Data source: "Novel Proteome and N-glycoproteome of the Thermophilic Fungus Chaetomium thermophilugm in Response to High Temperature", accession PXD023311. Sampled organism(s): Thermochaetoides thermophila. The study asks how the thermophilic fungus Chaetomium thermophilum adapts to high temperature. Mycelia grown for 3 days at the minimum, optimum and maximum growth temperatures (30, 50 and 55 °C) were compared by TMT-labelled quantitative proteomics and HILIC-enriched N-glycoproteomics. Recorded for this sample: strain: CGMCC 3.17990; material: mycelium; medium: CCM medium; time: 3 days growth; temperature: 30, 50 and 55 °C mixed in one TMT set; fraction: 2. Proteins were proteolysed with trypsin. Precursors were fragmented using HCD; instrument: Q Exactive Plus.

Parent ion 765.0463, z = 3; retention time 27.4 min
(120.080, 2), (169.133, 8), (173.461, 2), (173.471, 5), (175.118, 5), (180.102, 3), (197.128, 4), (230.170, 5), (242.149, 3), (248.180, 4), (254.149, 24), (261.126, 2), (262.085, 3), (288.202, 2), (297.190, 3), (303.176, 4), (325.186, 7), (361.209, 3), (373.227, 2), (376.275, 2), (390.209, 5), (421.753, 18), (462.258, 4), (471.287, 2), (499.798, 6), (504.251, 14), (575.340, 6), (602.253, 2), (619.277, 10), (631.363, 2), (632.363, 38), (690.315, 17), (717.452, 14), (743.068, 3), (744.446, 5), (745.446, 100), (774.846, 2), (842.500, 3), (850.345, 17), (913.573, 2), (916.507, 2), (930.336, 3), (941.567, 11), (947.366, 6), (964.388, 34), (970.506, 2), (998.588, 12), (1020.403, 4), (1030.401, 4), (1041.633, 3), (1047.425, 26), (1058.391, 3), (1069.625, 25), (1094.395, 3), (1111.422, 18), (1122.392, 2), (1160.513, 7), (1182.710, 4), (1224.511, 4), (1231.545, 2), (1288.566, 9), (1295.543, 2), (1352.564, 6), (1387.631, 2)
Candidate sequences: {"[TMT6plex]-MTLGLPVGAIM[Oxidation]NC[Carbamidomethyl]ADNSGAR": 0.99}
Formula: C91[13C]4H162N27[15N]O31S3
Error: -2.5 ppm
Share of listed intensity explained: 85%
From protein: 60S ribosomal protein l23-like protein (CTHT_0074440, G0SI44)
Position in protein: 15-34
Species: Chaetomium thermophilum
Order not fixed by the main ion series: G18-A19
Explained peaks:
* 745.45 = b5
* 632.36 = b4
* 964.39 = y9
* 1047.43 = y10-CH4SO
* 1069.63 = b9
* 254.15 = internal PVG
* 1111.42 = y10
* 850.35 = y8
* 690.32 = y7
* 504.25 = y5
* 717.45 = a5
* 998.59 = b8
* 941.57 = b7
* 619.28 = y6
* 1288.57 = y13-CH4SO
* 169.13 = internal PV-CO
* 325.19 = internal PVGA
* 1160.51 = y11-CH4SO
* 575.34 = b3
* 947.37 = y9-NH3
* 1352.56 = y13
* 175.12 = y1
* 230.17 = cleaved tag
* 390.21 = y4
* 1182.71 = b10
* 197.13 = internal PV
* 1224.51 = y11
* 462.26 = b2
* 303.18 = y3
* 1041.63 = a9
* 361.21 = b1
* 1094.40 = y10-NH3
* 262.09 = internal M[Oxidation]N
* 242.15 = internal GAI
* 842.50 = b6
* 913.57 = a7
* 1295.54 = y12
* 1231.55 = y12-CH4SO
* 774.85 = y15²⁺
* 602.25 = y6-NH3
* 1387.63 = y14-CH4SO
* 261.13 = internal IM[Oxidation]